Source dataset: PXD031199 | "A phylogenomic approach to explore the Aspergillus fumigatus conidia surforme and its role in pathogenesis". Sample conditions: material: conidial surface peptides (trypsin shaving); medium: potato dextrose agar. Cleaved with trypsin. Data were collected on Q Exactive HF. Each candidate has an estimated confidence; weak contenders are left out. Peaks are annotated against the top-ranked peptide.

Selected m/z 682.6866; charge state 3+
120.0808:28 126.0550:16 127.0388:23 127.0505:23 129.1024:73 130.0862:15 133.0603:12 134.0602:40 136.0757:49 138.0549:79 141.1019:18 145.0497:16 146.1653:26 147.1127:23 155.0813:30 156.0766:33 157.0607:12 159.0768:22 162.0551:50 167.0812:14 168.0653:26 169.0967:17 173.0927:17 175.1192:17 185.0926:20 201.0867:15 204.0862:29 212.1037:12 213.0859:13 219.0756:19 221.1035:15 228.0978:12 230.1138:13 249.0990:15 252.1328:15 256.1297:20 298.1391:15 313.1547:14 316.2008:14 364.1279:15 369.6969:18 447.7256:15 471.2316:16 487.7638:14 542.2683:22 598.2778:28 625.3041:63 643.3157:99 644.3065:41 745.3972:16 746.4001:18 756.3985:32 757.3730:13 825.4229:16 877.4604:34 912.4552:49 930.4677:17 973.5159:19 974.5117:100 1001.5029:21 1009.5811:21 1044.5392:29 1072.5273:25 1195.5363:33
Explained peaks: nothing assigned
Rank 1: no peptide assigned
Observed mass: 2045.038 Da